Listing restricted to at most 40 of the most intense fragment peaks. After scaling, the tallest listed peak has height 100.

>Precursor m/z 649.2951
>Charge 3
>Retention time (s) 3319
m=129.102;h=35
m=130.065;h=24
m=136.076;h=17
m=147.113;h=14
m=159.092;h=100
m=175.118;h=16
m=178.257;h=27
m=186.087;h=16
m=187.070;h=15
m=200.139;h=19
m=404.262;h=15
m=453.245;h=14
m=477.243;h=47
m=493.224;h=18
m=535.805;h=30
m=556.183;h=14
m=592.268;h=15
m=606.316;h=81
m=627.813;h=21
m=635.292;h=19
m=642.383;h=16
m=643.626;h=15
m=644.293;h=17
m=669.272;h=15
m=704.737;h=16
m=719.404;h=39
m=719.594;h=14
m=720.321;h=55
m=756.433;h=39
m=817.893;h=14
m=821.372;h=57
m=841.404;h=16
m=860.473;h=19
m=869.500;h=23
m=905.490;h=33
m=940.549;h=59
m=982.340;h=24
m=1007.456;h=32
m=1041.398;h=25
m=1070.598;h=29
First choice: [Carbamyl]-MHEDINEEWISDKTR
Reliability: 80%
Other possibilities: none close
Neutral mass: 1944.863 Da
Matched peaks:
mz,ion
159.092,immonium W
175.118,y1
404.262,y3
453.245,y7 2+
556.183,b4
606.316,y5
643.626,parent-NH3 3+
669.272,b5
719.404,y6
817.893,y13 2+
905.490,y7
1041.398,b8

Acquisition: The sample material stems from Mus musculus. The proteins were cleaved with trypsin. Precursors were fragmented using HCD; instrument: Orbitrap Fusion Lumos.